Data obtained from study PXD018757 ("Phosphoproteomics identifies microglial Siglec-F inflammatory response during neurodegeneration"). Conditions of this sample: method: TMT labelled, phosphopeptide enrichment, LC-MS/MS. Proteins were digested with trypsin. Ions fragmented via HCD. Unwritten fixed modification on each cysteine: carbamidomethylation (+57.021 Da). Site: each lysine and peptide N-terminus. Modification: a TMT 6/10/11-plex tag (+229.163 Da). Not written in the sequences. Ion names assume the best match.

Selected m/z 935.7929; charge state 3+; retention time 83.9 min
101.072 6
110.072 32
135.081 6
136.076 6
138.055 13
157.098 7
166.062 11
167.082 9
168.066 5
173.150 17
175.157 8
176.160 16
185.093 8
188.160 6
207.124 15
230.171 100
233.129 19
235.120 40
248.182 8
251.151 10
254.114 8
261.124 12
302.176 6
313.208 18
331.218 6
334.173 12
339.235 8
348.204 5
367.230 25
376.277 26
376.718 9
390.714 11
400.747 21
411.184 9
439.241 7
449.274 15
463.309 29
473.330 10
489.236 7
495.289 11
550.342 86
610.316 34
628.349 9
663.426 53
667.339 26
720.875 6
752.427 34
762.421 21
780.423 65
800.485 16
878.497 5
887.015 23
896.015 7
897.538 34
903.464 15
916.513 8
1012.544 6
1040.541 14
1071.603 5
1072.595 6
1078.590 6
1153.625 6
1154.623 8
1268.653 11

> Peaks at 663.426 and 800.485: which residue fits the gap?
The interval measures 137.059 and matches histidine (H), residue mass 137.059.

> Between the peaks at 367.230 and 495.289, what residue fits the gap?
Here the gap is 128.059, a match for glutamine (Q) with its residue mass of 128.059.

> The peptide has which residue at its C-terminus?
Lysine [K].

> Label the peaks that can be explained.
376.277 [y1 +K], 463.309 [y2 +S], 550.342 [y3 +S], 663.426 [y4 +L], 800.485 [y5 +H], 400.747 [y5²⁺], 897.538 [y6 +P], 449.274 [y6²⁺], 1071.603 [y8 +SS], 628.349 [y10²⁺ +PS], 367.230 [b1 +H], 495.289 [b2 +Q], 610.316 [b3 +D], 667.339 [b4 +G], 334.173 [b4²⁺], 780.423 [b5 +L], 390.714 [b5²⁺], 439.241 [b6²⁺ +P], 1040.541 [b7 +Y], 1153.625 [b8 +I], 1268.653 [b9 +D], 339.235 [a1], 752.427 [a5], 1012.544 [a7], 157.098 [int(PS-CO)], 167.082 [int(PS-H2O)], 185.093 [int(PS)], 207.124 [int(PH-CO)], 233.129 [int(PY-CO)], 235.120 [int(PH)], 251.151 [int(HL)], 261.124 [int(PY)], 348.204 [int(PHL)], 489.236 [int(PYID)], 101.072 [immonium Q], 110.072 [immonium H], 136.076 [immonium Y], 230.171 [intact tag], 1154.623 [b8 13C]

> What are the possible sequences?
HQDGLPYIDDS(ph)PSSSPHLSSK
Chance of being right: 95%
Other contenders: none found

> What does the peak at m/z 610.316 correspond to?
m/z 610.316 is due to b3, that is, the first 3 residues (HQD), charge 1+.

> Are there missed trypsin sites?
Zero missed sites.

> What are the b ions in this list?
b1, b2, b3, b4, b5, b6, b7, b8 and b9.